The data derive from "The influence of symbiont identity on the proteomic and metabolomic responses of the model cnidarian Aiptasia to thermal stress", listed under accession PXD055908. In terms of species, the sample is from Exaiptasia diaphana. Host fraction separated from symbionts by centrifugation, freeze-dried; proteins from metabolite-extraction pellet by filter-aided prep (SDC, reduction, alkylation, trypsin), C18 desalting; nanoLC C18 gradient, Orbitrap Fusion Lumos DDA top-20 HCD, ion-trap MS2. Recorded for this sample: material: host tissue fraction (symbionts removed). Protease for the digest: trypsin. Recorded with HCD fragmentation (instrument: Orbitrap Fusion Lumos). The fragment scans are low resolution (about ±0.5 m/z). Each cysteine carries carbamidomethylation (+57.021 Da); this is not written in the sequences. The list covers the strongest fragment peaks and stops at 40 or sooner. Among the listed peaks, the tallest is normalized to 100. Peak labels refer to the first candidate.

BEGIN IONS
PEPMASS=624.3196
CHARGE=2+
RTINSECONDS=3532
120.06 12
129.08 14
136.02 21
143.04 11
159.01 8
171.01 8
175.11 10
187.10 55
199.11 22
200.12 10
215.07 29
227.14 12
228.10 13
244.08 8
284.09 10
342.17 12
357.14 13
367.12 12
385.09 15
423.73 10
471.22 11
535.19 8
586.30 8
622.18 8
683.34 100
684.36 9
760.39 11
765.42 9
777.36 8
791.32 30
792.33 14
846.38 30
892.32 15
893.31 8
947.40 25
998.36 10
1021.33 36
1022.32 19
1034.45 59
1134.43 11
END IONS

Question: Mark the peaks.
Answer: y1 +R at 175.11, y4 +CSL at 535.19, y6 +EI at 777.36, y7 +D at 892.32, y8 +E at 1021.33, y9 +L at 1134.43, b2 +IL at 227.14, b4 +ED at 471.22, y3-H2O at 357.14, a2 at 199.11, y7+i at 893.31, y8+i at 1022.32

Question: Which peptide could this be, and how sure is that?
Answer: ILEDEICSLR
Conf.: 99%
Alternative assignments: -

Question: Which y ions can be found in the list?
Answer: y1, y4, y6, y7, y8 and y9.

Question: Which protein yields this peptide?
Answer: Uncharacterized protein (A0A913XCH2), residues 1161 to 1170 (not unique: other genes encoding it, 1).

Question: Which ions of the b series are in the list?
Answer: b2 and b4.